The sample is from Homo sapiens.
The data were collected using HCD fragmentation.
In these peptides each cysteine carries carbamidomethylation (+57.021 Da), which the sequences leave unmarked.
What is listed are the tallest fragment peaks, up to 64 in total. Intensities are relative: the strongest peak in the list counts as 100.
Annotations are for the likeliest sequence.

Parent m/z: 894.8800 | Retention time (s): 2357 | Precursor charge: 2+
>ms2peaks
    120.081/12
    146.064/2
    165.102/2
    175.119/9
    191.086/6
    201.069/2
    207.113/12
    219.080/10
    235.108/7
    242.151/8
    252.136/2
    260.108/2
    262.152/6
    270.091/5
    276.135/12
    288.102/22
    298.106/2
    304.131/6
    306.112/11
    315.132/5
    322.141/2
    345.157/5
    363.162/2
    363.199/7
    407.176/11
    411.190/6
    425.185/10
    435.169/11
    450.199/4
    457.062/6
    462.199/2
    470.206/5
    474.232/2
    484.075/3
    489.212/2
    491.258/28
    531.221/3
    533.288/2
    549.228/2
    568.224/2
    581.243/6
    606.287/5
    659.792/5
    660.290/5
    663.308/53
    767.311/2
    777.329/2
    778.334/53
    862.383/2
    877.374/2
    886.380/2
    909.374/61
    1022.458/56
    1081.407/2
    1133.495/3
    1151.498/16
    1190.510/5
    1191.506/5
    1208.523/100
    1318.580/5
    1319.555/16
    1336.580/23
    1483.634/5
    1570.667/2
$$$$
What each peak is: {"y1 +R": 175.119, "y2 +S": 262.152, "y3 +T": 363.199, "y4 +Q": 491.258, "y5 +D": 606.287, "y6 +G": 663.308, "y7 +D": 778.334, "y8 +M": 909.374, "y9 +L": 1022.458, "y10 +E": 1151.498, "y11 +G": 1208.523, "y12 +Q": 1336.580, "b2 +MS": 219.080, "b3 +S": 306.112, "b5 +FQ": 581.243, "b7 +GE": 767.311, "y4-NH3": 474.232, "y10-H2O": 1133.495, "y11-H2O": 1190.510, "y11-NH3": 1191.506, "y12-H2O": 1318.580, "y12-NH3": 1319.555, "y12-H2O^2+": 659.792, "y14-NH3^2+": 777.329, "b2-H2O": 201.069, "b3-H2O": 288.102, "b4-H2O": 435.169, "b8-H2O": 862.383, "a2": 191.086, "int SF-CO": 207.113, "int SF": 235.108, "int FQ": 276.135, "int SSF-H2O": 304.131, "int QGE": 315.132, "int SSF": 322.141, "int SSFQ": 450.199, "int FQGE": 462.199, "imm(F)": 120.081, "y12-H2O^2+ M+1": 660.290}
Likeliest peptide: MSSFQGELMDGDQTSR
ID confidence: 99%
Calculated mass: 1787.7454 Da; Explained intensity: 86%; Taxon: Homo sapiens; Residues the ladder does not order: M1-S2